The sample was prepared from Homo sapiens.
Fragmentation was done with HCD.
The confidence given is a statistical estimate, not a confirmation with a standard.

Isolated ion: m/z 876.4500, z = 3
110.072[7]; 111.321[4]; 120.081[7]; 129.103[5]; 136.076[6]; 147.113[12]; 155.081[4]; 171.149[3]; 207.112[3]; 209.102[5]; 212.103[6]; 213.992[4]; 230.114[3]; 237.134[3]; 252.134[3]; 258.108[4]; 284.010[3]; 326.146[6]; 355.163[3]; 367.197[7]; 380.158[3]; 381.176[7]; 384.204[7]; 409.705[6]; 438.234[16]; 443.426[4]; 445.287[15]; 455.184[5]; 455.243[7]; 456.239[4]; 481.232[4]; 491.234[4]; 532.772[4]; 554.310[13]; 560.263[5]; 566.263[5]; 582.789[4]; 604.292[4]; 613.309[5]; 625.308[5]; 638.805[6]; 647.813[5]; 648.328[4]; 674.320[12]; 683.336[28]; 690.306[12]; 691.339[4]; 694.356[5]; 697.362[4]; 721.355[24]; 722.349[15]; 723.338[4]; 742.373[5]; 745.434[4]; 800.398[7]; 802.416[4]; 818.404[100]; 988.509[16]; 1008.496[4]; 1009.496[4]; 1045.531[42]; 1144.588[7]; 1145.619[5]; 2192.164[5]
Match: FVHAVEQGGTQASAVVGLGPPGEAGYK at M+1
Confidence in the match: high, 90%
Mods: none; Share of listed intensity explained: 68%; Backbone bonds with an ion: 12 of 26; Source protein: Interleukin-4 receptor subunit alpha (IL4R, P24394); Residues: 578-604; Taxon: Homo sapiens
Peak assignments:
immonium H: 110.072
immonium F: 120.081
y1-H2O: 129.103
immonium Y: 136.076
y1: 147.113
int(GP): 155.081
int(HA): 209.102
int(TQ-H2O): 212.103
int(TQ): 230.114
int(VH): 237.134
int(GPP): 252.134
int(EQ): 258.108
int(PGEA): 355.163
y3: 367.197
int(PPGE): 381.176
b3: 384.204
y8++: 409.705
y4: 438.234
b4: 455.243
b5: 554.310
b12-H2O++: 604.292
b12++: 613.309
b13-H2O++: 647.813
b14-H2O++: 683.336
y7: 721.355
y8-H2O: 800.398
y8: 818.404
y10: 988.509
b10-H2O: 1008.496
b10-H2O isotope: 1009.496
y11: 1045.531
y12: 1144.588